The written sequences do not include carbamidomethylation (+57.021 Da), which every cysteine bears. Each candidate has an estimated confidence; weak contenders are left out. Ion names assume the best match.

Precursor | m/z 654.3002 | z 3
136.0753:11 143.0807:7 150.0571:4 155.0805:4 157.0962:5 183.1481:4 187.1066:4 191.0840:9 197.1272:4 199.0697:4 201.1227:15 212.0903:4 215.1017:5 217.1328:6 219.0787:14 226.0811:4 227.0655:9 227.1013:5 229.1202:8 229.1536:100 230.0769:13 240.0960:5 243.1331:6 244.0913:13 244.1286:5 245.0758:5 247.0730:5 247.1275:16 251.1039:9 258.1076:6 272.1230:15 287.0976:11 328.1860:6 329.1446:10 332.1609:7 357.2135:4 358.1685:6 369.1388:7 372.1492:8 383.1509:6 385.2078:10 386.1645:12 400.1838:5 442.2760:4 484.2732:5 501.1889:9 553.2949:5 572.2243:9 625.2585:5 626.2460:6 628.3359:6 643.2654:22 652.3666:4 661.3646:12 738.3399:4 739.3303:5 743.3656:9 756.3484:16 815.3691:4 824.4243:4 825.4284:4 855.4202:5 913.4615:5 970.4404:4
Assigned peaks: 247.1275 = y2 +DL | 244.0913 = b2 +DQ | 372.1492 = b3 +Q | 501.1889 = b4 +E | 572.2243 = b5 +A | 643.2654 = b6 +A | 756.3484 = b7 +L | 855.4202 = b8 +V | 970.4404 = b9 +D | 229.1202 = y2-H2O | 226.0811 = b2-H2O | 227.0655 = b2-NH3 | 625.2585 = b6-H2O | 738.3399 = b7-H2O | 272.1230 = internal-EAA | 287.0976 = internal-NDG | 328.1860 = internal-LVD | 329.1446 = internal-QEA | 385.2078 = internal-EAAL | 386.1645 = internal-QQE
Likeliest peptide: DQQEAALVDMVNDGVEDL, very strong, 99%
Mods: none
Error: +2.9 ppm
Share of listed intensity explained: 34%
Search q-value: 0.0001
Specificity: one end was not made by the enzyme

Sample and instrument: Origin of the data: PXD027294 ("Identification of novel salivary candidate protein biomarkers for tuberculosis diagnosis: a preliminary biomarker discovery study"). Derived from Homo sapiens. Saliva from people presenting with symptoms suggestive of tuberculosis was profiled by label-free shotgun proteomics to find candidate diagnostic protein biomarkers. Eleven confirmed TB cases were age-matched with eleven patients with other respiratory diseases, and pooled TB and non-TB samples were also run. The sample: material: saliva. Protein cleavage by trypsin. Instrument: Q Exactive (fragmentation by HCD).